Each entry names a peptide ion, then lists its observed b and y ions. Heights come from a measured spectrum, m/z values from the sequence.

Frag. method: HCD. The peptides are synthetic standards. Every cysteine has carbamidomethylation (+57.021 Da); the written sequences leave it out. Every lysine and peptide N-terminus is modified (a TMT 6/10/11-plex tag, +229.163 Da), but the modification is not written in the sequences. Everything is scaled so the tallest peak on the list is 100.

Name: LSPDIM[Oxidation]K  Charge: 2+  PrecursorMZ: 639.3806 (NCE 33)
343.25, 100.0 b1; 376.28, 26.0 y1;
424.74, 5.0 y5++; 430.29, 100.0 b2;
468.26, 5.0 y6++; 523.31, 12.0 y2;
636.40, 40.0 y3; 642.37, 92.0 b4;
751.42, 3.0 y4; 755.45, 12.0 b5;
848.47, 26.0 y5; 902.49, 3.0 b6;
935.51, 24.0 y6

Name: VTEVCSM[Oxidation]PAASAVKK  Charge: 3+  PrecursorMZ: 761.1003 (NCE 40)
329.24, 47.0 b1; 367.27, 6.0 y2++;
376.28, 42.0 y1; 416.80, 7.0 y3++;
430.29, 21.0 b2; 452.32, 14.0 y4++;
495.84, 17.0 y5++; 559.33, 100.0 b3;
566.88, 3.0 y7++; 615.40, 55.0 y8++;
658.40, 68.0 b4; 688.92, 1.0 y9++;
733.53, 32.0 y2; 812.45, 2.0 y11++;
818.43, 38.0 b5; 832.60, 20.0 y3;
903.64, 19.0 y4; 905.46, 43.0 b6;
990.67, 35.0 y5; 1052.50, 11.0 b7;
1061.71, 25.0 y6; 1132.75, 10.0 y7;
1229.80, 39.0 y8; 1906.02, 2.0 b14

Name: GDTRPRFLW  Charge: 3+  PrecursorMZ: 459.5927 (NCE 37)
205.10, 9.0 y1; 287.19, 6.0 b1;
318.18, 2.0 y2; 330.19, 4.0 b4++;
402.22, 100.0 b2; 437.76, 2.0 y6++;
488.28, 56.0 y7++; 503.27, 2.0 b3;
586.84, 2.0 b8++; 621.35, 1.0 y4;
718.40, 29.0 y5

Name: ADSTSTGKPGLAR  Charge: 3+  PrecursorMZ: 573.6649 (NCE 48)
175.12, 100.0 y1; 246.16, 11.0 y2;
301.21, 24.0 b1; 359.24, 5.0 y3;
416.23, 69.0 b2; 464.30, 4.0 y7++;
503.27, 21.0 b3; 513.31, 53.0 y5;
514.82, 3.0 y8++; 558.34, 7.0 y9++;
603.84, 21.0 b8++; 604.31, 25.0 b4;
608.86, 3.0 y10++; 652.38, 13.0 y11++;
680.88, 9.0 b10++; 691.35, 13.0 b5;
792.39, 5.0 b6; 849.42, 7.0 b7;
927.59, 4.0 y7; 1115.67, 5.0 y9;
1216.72, 3.0 y10

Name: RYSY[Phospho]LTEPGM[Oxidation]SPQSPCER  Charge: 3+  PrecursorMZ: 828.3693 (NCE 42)
175.12, 57.0 y1; 304.16, 12.0 y2;
318.69, 28.0 b3++; 386.27, 27.0 b1;
437.20, 9.0 y7++; 440.20, 66.0 b4++;
496.74, 26.0 b5++; 547.27, 13.0 b6++;
549.33, 11.0 b2; 561.24, 55.0 y4;
611.79, 27.0 b7++; 636.37, 13.0 b3;
648.28, 58.0 y5; 688.83, 16.0 b9++;
776.34, 18.0 y6; 873.39, 100.0 y7;
879.40, 9.0 b4; 960.42, 40.0 y8;
1222.57, 20.0 b7

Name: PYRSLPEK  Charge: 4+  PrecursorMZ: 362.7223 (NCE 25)
301.69, 7.0 y3++; 323.70, 7.0 b3++;
367.21, 13.0 b4++; 376.28, 50.0 y1;
423.76, 100.0 b5++; 479.80, 1.0 y6++;
505.32, 17.0 y2; 536.80, 1.0 b7++;
602.37, 4.0 y3

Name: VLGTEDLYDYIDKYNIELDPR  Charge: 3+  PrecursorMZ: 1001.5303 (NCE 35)
175.12, 13.0 y1; 272.17, 100.0 y2;
329.24, 10.0 b1; 442.32, 6.0 b2;
499.34, 3.0 b3; 500.28, 4.0 y4;
600.39, 2.0 b4; 688.89, 1.0 y9++;
729.43, 3.0 b5; 844.46, 10.0 b6;
884.48, 3.0 y12++; 957.55, 4.0 b7;
992.54, 5.0 b13++; 1074.07, 1.0 b14++;
1120.61, 1.0 b8; 1131.09, 4.0 b15++;
1187.63, 2.0 b16++; 1235.64, 7.0 b9;
1252.15, 2.0 b17++; 1308.70, 1.0 b18++;
1337.68, 1.0 y20++; 1366.21, 15.0 b19++;
1398.70, 2.0 b10; 1511.78, 1.0 b11;
1626.81, 4.0 b12

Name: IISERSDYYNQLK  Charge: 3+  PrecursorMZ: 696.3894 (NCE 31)
343.25, 15.0 b1; 376.28, 36.0 y1;
414.76, 7.0 b5++; 456.34, 5.0 b2;
489.36, 21.0 y2; 515.79, 100.0 b7++;
543.37, 3.0 b3; 597.32, 8.0 b8++;
617.42, 12.0 y3; 672.41, 10.0 b4;
678.85, 8.0 b9++; 708.38, 12.0 y9++;
731.46, 23.0 y4; 735.87, 12.0 b10++;
799.90, 14.0 b11++; 816.41, 11.0 y11++;
856.45, 10.0 b12++; 872.96, 25.0 y12++;
894.52, 9.0 y5; 1057.59, 39.0 y6;
1172.61, 3.0 y7; 1259.65, 4.0 y8

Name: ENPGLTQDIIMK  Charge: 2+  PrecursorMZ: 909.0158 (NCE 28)
359.21, 52.0 b1; 376.28, 49.0 y1;
473.26, 100.0 b2; 507.32, 48.0 y2;
570.31, 6.0 b3; 620.40, 28.0 y3;
627.33, 10.0 b4; 672.89, 20.0 y10++;
729.91, 12.0 y11++; 733.48, 56.0 y4;
740.41, 30.0 b5; 841.46, 12.0 b6;
848.51, 14.0 y5; 969.52, 7.0 b7;
976.57, 11.0 y6; 1077.62, 22.0 y7;
1084.55, 38.0 b8; 1197.63, 12.0 b9;
1247.72, 4.0 y9; 1310.72, 15.0 b10;
1344.78, 40.0 y10; 1441.76, 10.0 b11;
1458.82, 13.0 y11

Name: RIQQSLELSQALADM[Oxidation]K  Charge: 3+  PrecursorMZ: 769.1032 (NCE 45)
193.64, 2.0 b1++; 250.18, 1.0 b2++;
314.21, 6.0 b3++; 376.28, 41.0 y1;
378.24, 11.0 b4++; 386.27, 14.0 b1;
421.76, 44.0 b5++; 478.30, 27.0 b6++;
499.36, 6.0 b2; 523.31, 9.0 y2;
542.82, 100.0 b7++; 599.36, 20.0 b8++;
627.41, 9.0 b3; 638.34, 5.0 y3;
642.88, 15.0 b9++; 706.91, 8.0 b10++;
709.38, 6.0 y4; 742.43, 2.0 b11++;
755.47, 6.0 b4; 822.46, 2.0 y5;
842.50, 14.0 b5; 955.59, 12.0 b6;
1084.63, 43.0 b7; 1197.72, 5.0 b8;
1284.75, 6.0 b9; 1412.81, 2.0 b10

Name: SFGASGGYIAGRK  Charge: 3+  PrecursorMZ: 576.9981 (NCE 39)
266.69, 2.1 y2++; 295.20, 7.5 y3++;
317.20, 53.8 b1; 330.72, 8.6 y4++;
376.28, 67.7 y1; 387.26, 8.6 y5++;
464.27, 21.5 b2; 468.80, 5.4 y6++;
497.31, 2.1 y7++; 521.29, 24.7 b3;
525.82, 9.7 y8++; 569.33, 17.2 y9++;
589.40, 11.8 y3; 592.33, 30.1 b4;
604.85, 16.1 y10++; 633.36, 54.8 y11++;
660.44, 20.4 y4; 677.36, 14.0 b12++;
679.36, 12.9 b5; 706.90, 77.4 y12++;
736.38, 12.9 b6; 773.52, 10.8 y5;
793.40, 100.0 b7; 936.58, 3.2 y6;
956.47, 52.7 b8; 993.60, 4.3 y7;
1050.63, 12.9 y8; 1069.55, 6.5 b9;
1137.66, 11.8 y9; 1140.59, 3.2 b10;
1208.69, 4.3 y10; 1265.72, 6.5 y11